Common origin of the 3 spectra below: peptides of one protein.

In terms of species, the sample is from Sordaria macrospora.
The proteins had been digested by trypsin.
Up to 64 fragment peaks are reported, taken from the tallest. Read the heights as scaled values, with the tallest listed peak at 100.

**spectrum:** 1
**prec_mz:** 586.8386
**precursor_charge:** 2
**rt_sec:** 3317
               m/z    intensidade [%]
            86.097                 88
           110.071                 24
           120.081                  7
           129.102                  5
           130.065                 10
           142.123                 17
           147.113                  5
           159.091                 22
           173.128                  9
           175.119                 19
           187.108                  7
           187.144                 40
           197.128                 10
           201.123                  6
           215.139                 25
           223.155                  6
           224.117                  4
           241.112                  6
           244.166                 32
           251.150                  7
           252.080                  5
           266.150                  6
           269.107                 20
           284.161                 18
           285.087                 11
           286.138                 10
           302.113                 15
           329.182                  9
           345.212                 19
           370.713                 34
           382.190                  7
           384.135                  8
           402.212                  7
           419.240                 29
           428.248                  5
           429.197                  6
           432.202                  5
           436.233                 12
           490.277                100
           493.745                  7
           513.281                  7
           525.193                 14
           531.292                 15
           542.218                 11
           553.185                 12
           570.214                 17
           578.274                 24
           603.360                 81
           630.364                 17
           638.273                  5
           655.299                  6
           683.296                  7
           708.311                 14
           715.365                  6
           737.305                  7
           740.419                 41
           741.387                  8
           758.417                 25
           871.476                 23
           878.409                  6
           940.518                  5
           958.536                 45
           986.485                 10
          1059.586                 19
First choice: ITSLQVWTPK
Posterior probability: 0.99
Alternatives: -
Assigned peaks: imm(L/I) (86.097), y1-H2O (129.102), y1 (147.113), imm(W) (159.091), int(SL-CO) (173.128), a2 (187.144), b2-H2O (197.128), int(SL) (201.123), b2 (215.139), y2 (244.166), b3-H2O (284.161), int(SLQ) (329.182), y3 (345.212), int(SLQV) (428.248), y4-H2O (513.281), y4 (531.292), y5 (630.364), y6-NH3 (741.387), y6 (758.417), y8-H2O (940.518), y8 (958.536), y9 (1059.586)
Probable second peptide in the scan: WDMHIAPFR/2 at m/z 586.79, with y1 (175.119), b2 (302.113), y3 (419.240), y4 (490.277), b4 (570.214), y5 (603.360), b5 (683.296), y6 (740.419), y8 (986.485)

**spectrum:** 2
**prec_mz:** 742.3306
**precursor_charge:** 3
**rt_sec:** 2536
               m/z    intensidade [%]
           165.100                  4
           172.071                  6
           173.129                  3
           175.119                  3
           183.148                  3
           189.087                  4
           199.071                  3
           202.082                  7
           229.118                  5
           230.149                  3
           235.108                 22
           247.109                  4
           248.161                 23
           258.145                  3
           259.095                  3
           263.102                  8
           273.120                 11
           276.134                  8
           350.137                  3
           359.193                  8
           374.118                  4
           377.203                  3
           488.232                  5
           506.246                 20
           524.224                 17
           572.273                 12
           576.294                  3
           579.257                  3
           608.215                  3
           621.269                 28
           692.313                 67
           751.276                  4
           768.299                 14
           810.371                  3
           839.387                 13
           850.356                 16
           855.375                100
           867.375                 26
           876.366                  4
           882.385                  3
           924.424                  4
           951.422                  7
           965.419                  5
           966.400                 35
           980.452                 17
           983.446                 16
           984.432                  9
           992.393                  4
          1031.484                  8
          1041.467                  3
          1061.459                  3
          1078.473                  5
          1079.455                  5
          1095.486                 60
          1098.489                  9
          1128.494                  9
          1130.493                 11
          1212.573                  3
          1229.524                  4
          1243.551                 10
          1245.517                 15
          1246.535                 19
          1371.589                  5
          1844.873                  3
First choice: NGNTHPM[Oxidation]VIDFQYADEETK
Posterior probability: 0.99
Alternatives: -
Assigned peaks: b2 (172.071), int(ID) (229.118), y2-H2O (230.149), int(YA) (235.108), int(M[Oxidation]V) (247.109), y2 (248.161), int(DF) (263.102), int(GNT) (273.120), int(FQ) (276.134), int(YAD) (350.137), y3-H2O (359.193), int(DEE) (374.118), y3 (377.203), y4-H2O (488.232), y4 (506.246), b5 (524.224), int(PM[Oxidation]VID) (572.273), b6 (621.269), y6 (692.313), b7-NH3 (751.276), b7 (768.299), b8-NH3 (850.356), y7 (855.375), b8 (867.375), y8-H2O (965.419), y8-NH3 (966.400), b9 (980.452), y8 (983.446), b10-CH4SO (1031.484), b10-NH3 (1078.473), b10 (1095.486), y9 (1130.493), y10 (1245.517)

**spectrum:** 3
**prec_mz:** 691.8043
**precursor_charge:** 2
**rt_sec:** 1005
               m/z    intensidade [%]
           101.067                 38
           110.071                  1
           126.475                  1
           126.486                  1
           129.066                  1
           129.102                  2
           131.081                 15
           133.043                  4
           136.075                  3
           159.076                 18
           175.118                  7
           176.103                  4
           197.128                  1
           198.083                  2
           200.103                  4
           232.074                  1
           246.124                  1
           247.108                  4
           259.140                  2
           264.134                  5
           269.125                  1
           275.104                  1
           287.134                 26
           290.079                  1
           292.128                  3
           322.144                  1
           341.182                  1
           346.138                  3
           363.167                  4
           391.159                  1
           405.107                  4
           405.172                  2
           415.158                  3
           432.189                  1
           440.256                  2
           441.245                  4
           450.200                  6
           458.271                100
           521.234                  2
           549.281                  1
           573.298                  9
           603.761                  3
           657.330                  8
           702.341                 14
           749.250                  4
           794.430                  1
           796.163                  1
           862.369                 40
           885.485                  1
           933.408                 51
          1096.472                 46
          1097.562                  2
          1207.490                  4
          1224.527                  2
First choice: SAQYAC[Carbamidomethyl]EDPSVR
Posterior probability: 0.99
Alternatives: -
Assigned peaks: a2 (131.081), imm(C(cam)) (133.043), imm(Y) (136.075), b2 (159.076), y1 (175.118), int(AQ) (200.103), int(AC[Carbamidomethyl]) (232.074), a3 (259.140), int(QY-CO) (264.134), b3-H2O (269.125), b3 (287.134), int(C[Carbamidomethyl]E) (290.079), int(QY) (292.128), int(AQY) (363.167), int(C[Carbamidomethyl]ED) (405.107), b4-H2O (432.189), y4-H2O (440.256), y4-NH3 (441.245), b4 (450.200), y4 (458.271), b5 (521.234), y5 (573.298), y10-H2O^2 (603.761), y6 (702.341), y7 (862.369), y8 (933.408), y9 (1096.472), y10 (1224.527)

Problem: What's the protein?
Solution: AA1-like domain-containing protein (SMACR_04579, A0A8S9A4B2).

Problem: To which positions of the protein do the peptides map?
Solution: ITSLQVWTPK (53-62), NGNTHPMVIDFQYADEETK (63-81), SAQYACEDPSVR (102-113).

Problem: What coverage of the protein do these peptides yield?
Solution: They cover 41 of 188 residues (22%).